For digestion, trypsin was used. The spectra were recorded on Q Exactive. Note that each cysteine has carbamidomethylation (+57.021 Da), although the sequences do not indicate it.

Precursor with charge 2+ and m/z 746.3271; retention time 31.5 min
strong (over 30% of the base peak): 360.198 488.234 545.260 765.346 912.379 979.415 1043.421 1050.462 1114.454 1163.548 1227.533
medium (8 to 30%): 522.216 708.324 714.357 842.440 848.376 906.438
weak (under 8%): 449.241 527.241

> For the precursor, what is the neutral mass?
First m/z − 1.00728, then × 2: 1490.640 Da.

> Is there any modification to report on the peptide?
Yes (oxidation on M6).

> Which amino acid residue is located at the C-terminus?
That is lysine (K).

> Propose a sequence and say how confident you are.
YTIAMM[Oxidation]GYGPEDK
How sure: almost certain

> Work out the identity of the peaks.
* 488.234 = y4
* 545.260 = y5 +G
* 708.324 = y6 +Y
* 765.346 = y7 +G
* 912.379 = y8 +M[Oxidation]
* 1043.421 = y9 +M
* 522.216 = y9^2+
* 1114.454 = y10 +A
* 1227.533 = y11 +I
* 449.241 = b4
* 527.241 = y5-H2O
* 848.376 = y8-CH4SO
* 1050.462 = y10-CH4SO
* 1163.548 = y11-CH4SO
* 360.198 = b3-H2O

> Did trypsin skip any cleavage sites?
None were missed.

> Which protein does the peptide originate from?
Probable lactoylglutathione lyase, chloroplastic (At1g67280, Q8W593), residues 255 to 267; the same sequence is also encoded elsewhere (other genes: 2).

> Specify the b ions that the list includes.
b4.

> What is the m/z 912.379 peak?
m/z 912.379 is labelled y8, which refers to the last 8 residues (MGYGPEDK), charge 1+.